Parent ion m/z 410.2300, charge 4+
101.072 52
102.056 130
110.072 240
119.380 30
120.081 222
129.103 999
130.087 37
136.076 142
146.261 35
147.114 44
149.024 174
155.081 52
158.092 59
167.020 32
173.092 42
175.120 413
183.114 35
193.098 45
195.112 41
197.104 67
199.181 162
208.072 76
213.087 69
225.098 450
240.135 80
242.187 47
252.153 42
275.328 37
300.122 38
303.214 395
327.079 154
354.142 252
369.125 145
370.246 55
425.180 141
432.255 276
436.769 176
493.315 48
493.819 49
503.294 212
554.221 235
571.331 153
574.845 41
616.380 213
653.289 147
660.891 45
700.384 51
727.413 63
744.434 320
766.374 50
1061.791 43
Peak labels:
y1	175.120
y2	303.214
y3	432.255
y4	503.294
y4^2	252.153
y5	616.380
y6	744.434
y7^2	436.769
y8^2	493.315
b2	225.098
b3	354.142
b4	425.180
b5	554.221
b6	653.289
b7	766.374
y1-NH3	158.092
y6-NH3	727.413
a2	197.104
internal LK	242.187
internal LKQ	370.246
imm(Q)	101.072
imm(E)	102.056
imm(H)	110.072
y8^2 M+1	493.819
Ranking:
1) SHEAEVLKQLAEKR [99%]
PTMs: none; Chemical formula: C70H120N22O23; Intensity explained: 58%; Taxon: Homo sapiens; Stretches of unproven order: S1-H2

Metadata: Derived from Homo sapiens. The sample: material: primary fibroblasts; treatment: interleukin 1-beta; extract: cytoplasmic fraction; method: Q Exactive, data-dependent, label-free. The proteins were cleaved with trypsin. Frag. method: HCD.